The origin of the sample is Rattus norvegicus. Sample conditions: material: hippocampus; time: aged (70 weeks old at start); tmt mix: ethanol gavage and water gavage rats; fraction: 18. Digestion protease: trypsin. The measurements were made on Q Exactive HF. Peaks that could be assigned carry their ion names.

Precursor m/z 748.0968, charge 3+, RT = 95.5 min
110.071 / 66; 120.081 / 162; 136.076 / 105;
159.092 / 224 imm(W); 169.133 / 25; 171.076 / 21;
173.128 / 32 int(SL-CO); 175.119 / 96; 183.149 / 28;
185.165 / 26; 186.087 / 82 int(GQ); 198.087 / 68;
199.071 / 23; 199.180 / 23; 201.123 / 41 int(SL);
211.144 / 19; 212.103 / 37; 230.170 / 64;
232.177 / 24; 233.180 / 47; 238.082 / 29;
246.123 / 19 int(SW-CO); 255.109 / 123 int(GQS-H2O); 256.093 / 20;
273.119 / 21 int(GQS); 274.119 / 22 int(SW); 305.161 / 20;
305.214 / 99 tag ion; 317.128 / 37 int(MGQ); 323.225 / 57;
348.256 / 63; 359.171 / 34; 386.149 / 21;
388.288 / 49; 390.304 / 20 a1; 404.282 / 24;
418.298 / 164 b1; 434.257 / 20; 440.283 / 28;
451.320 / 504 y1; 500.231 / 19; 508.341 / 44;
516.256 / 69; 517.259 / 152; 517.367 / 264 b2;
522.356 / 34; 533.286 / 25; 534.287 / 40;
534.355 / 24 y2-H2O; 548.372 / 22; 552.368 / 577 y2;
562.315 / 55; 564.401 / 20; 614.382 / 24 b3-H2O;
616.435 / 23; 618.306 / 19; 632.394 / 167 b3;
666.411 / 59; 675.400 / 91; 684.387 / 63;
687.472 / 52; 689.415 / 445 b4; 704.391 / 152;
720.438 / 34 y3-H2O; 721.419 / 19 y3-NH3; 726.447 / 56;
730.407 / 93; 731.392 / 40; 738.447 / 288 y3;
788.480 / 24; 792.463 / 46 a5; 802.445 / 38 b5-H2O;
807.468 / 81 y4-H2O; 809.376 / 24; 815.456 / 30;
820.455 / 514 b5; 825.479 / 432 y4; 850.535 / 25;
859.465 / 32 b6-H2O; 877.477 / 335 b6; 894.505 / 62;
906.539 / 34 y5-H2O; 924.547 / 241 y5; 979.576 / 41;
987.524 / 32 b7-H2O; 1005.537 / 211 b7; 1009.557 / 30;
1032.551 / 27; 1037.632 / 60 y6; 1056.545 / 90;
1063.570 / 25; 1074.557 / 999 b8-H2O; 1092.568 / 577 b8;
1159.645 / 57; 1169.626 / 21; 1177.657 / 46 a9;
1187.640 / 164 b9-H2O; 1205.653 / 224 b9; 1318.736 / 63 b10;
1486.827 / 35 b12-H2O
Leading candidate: [+304.2071]-LVN[+0.9840]GMGQSLIVSWTK[+304.2071] (99%)
Modified residues: a TMTpro tag on the N-terminus, deamidation on N3 and a TMTpro tag on K15 | Formula: C89[13C]14H170N20[15N]4O28S | Calculated monoisotopic mass: 2241.2688 Da | Error: -0.1 ppm | Explained intensity: 73% | Bond coverage: 14 of 14 | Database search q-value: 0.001 | Measured neutral mass: 2241.269 Da | Residues the ladder does not order: none